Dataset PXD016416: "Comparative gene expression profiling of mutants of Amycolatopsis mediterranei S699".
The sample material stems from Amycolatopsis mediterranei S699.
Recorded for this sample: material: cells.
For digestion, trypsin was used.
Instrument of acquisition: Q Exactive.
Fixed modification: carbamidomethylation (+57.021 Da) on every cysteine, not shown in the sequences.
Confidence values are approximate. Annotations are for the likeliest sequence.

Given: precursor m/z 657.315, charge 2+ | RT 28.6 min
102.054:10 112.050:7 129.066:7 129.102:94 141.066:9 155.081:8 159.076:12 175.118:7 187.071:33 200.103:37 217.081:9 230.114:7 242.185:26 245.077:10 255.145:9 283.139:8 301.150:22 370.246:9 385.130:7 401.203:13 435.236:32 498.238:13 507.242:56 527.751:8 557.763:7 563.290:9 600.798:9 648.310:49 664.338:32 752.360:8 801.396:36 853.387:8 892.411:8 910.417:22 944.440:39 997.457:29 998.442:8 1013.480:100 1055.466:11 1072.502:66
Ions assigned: y1 +R at 175.118, y3 +PY at 435.236, y4 +Q at 563.290, y5 +T at 664.338, y6 +H at 801.396, y6^2 at 401.203, y8 +PD at 1013.480, y8^2 at 507.242, y9^2 +T at 557.763, b2 +AG at 129.066, b3 +A at 200.103, b4 +T at 301.150, y8-H2O^2 at 498.238, b4-H2O at 283.139, precursor-H2O^2 at 648.310, int(TQ) at 230.114
Interpretation: AGATPDHTQPYR
Conf.: high
Modified residues: none
Intensity explained: 49%
Backbone bonds with an ion: 8 of 11
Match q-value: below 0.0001
Taxon: Amycolatopsis mediterranei